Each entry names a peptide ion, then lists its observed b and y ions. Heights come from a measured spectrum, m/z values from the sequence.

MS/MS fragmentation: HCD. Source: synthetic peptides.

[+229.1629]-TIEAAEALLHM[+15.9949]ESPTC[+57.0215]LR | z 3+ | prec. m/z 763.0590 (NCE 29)
mz: 915.498, int: 100 = b7
mz: 1028.583, int: 95 = b8
mz: 1141.667, int: 65 = b9
mz: 862.409, int: 61 = y7
mz: 573.755, int: 57 = y9++
mz: 1009.444, int: 51 = y8
mz: 844.461, int: 46 = b6
mz: 733.366, int: 40 = y6
mz: 639.866, int: 37 = b10++
mz: 1146.503, int: 37 = y9
mz: 646.334, int: 34 = y5
mz: 713.384, int: 29 = b11++
mz: 715.419, int: 27 = b5
mz: 175.119, int: 20 = y1
mz: 644.382, int: 20 = b4
mz: 777.905, int: 18 = b12++
mz: 630.297, int: 17 = y10++
mz: 821.421, int: 15 = b13++
mz: 573.345, int: 13 = b3
mz: 1259.587, int: 12 = y10
mz: 331.218, int: 7 = b1
mz: 444.302, int: 6 = b2
mz: 686.839, int: 5 = y11++
mz: 722.358, int: 5 = y12++
mz: 822.398, int: 5 = y14++
mz: 920.472, int: 4 = b15++
mz: 288.203, int: 3 = y2

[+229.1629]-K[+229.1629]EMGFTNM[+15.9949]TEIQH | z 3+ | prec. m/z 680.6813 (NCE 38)
mz: 156.077, int: 100 = y1
mz: 633.849, int: 74 = b7++
mz: 576.828, int: 27 = b6++
mz: 526.304, int: 24 = b5++
mz: 452.770, int: 17 = b4++
mz: 707.367, int: 15 = b8++
mz: 358.739, int: 12 = b2++
mz: 757.891, int: 8 = b9++
mz: 822.412, int: 8 = b10++
mz: 587.428, int: 7 = b1
mz: 424.259, int: 6 = b3++
mz: 1051.601, int: 6 = b5
mz: 284.135, int: 5 = y2
mz: 847.511, int: 5 = b3
mz: 904.533, int: 5 = b4
mz: 1266.692, int: 4 = b7
mz: 294.218, int: 3 = b1++
mz: 716.471, int: 3 = b2
mz: 1152.649, int: 3 = b6
mz: 397.219, int: 2 = y3

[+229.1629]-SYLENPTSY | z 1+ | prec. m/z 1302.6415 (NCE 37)
mz: 480.266, int: 100 = b2
mz: 722.392, int: 72 = b4
mz: 593.350, int: 64 = b3
mz: 317.202, int: 55 = b1
mz: 836.435, int: 38 = b5
mz: 269.113, int: 4 = y2
mz: 467.214, int: 4 = y4
mz: 933.488, int: 4 = b6
mz: 182.081, int: 3 = y1
mz: 1034.536, int: 2 = b7
mz: 370.161, int: 1 = y3

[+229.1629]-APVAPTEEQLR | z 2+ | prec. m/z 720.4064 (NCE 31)
mz: 301.207, int: 100 = b1
mz: 1139.605, int: 29 = y10
mz: 568.366, int: 23 = b4
mz: 175.119, int: 15 = y1
mz: 872.447, int: 13 = y7
mz: 497.328, int: 10 = b3
mz: 416.262, int: 9 = y3
mz: 545.304, int: 9 = y4
mz: 943.484, int: 7 = y8
mz: 895.509, int: 5 = b7
mz: 1024.551, int: 4 = b8
mz: 398.260, int: 3 = b2
mz: 766.466, int: 3 = b6
mz: 288.203, int: 2 = y2
mz: 1152.610, int: 2 = b9
mz: 1265.694, int: 2 = b10
mz: 775.394, int: 1 = y6

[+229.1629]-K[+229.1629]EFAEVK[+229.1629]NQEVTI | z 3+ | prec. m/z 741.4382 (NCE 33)
mz: 233.150, int: 100 = y2
mz: 532.313, int: 82 = b5++
mz: 946.048, int: 76 = b10++
mz: 358.739, int: 53 = b2++
mz: 432.273, int: 41 = b3++
mz: 467.792, int: 35 = b4++
mz: 760.476, int: 35 = b7++
mz: 995.582, int: 35 = b11++
mz: 581.847, int: 29 = b6++
mz: 132.102, int: 18 = y1
mz: 817.498, int: 18 = b8++
mz: 881.527, int: 18 = b9++
mz: 294.218, int: 12 = b1++
mz: 1060.620, int: 12 = y7
mz: 332.218, int: 6 = y3
mz: 587.428, int: 6 = b1
mz: 1063.619, int: 6 = b5
mz: 1159.688, int: 6 = y8

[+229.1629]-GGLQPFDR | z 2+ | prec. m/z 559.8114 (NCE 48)
mz: 175.119, int: 100 = y1
mz: 344.213, int: 44 = b2
mz: 457.297, int: 42 = b3
mz: 585.356, int: 23 = b4
mz: 287.192, int: 10 = b1
mz: 534.267, int: 10 = y4
mz: 290.146, int: 7 = y2
mz: 437.214, int: 1 = y3

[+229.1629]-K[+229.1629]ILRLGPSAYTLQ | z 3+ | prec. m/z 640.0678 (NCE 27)
mz: 830.022, int: 100 = b11++
mz: 147.076, int: 90 = y1
mz: 886.564, int: 80 = b12++
mz: 260.160, int: 40 = y2
mz: 779.498, int: 40 = b10++
mz: 697.966, int: 10 = b9++

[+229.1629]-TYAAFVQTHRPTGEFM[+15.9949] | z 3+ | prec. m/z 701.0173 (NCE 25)
mz: 166.053, int: 100 = y1
mz: 313.122, int: 75 = y2
mz: 702.883, int: 75 = b10++
mz: 783.424, int: 75 = b5
mz: 636.355, int: 50 = b4
mz: 894.965, int: 50 = b14++
mz: 697.286, int: 25 = y6
mz: 882.492, int: 25 = b6
mz: 968.499, int: 25 = b15++

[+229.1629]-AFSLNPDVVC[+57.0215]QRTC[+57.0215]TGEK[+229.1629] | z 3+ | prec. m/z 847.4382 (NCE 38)
mz: 376.276, int: 100 = y1
mz: 301.207, int: 82 = b1
mz: 762.435, int: 70 = b5
mz: 535.308, int: 63 = b3
mz: 783.900, int: 60 = y11++
mz: 448.276, int: 52 = b2
mz: 648.392, int: 44 = b4
mz: 974.514, int: 41 = b7
mz: 889.940, int: 23 = y13++
mz: 859.448, int: 20 = b13++
mz: 562.340, int: 17 = y3
mz: 924.466, int: 17 = y6
mz: 663.387, int: 16 = y4
mz: 823.418, int: 13 = y5
mz: 1047.020, int: 9 = y16++
mz: 1073.583, int: 9 = b8
mz: 946.961, int: 8 = y14++
mz: 505.318, int: 7 = y2
mz: 604.816, int: 7 = y8++
mz: 1003.503, int: 7 = y15++
mz: 841.414, int: 6 = y12++
mz: 1120.554, int: 6 = y17++
mz: 684.832, int: 5 = y9++
mz: 1172.651, int: 5 = b9
mz: 540.787, int: 4 = y7++